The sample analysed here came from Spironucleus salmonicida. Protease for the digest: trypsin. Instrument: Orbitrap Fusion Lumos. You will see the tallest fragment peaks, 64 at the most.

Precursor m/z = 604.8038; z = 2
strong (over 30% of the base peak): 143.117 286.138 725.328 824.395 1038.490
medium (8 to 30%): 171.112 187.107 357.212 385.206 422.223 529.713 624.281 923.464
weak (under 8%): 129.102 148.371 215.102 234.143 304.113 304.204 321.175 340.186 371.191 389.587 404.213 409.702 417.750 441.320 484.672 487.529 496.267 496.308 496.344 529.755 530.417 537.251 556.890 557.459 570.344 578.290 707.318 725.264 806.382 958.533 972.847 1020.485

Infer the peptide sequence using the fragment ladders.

Precursor: m/z 604.8038; charge: 2+; neutral mass: 1207.593 Da.

y ladder, starting at 19.018 for water plus a proton, read from the C-terminus:
y2 234.143: +215.125 = a gap that could be K + S
y3 321.175: +87.032 = S
y4 422.223: +101.048 = T
y5 537.251: +115.028 = D
y6 624.281: +87.030 = S
y7 725.328: +101.047 = T
y8 824.395: +99.067 = V
y9 923.464: +99.069 = V
y10 1038.490: +115.026 = D
From the final y ion to the whole peptide (MH+): 170.11 = a gap that could be A + V, or G + L/I

b-ion ladder, read starting at the N-terminus, from a single proton (1.007):
b2 171.112: +170.105 = a gap that could be A + V, or G + L/I
b3 286.138: +115.026 = D
b4 385.206: +99.068 = V

What the steps support is [170.105]DVVTSDTS[215.125]; they leave the rest open.

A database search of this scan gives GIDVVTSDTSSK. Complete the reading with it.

- GI: calculated 170.106, observed 170.105
- SK: calculated 215.127, observed 215.125
The peptide's calculated mass is 1207.593 Da.

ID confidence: 99%
Ion assignments:
129.102  y1-H2O
143.117  a2
171.112  b2
187.107  DV-CO internal
215.102  DV internal
234.143  y2
286.138  b3
304.113  TSD internal
321.175  y3
357.212  a4
385.206  b4
404.213  y4-H2O
422.223  y4
537.251  y5
624.281  y6
707.318  y7-H2O
725.328  y7
806.382  y8-H2O
824.395  y8
923.464  y9
1020.485  y10-H2O
1038.490  y10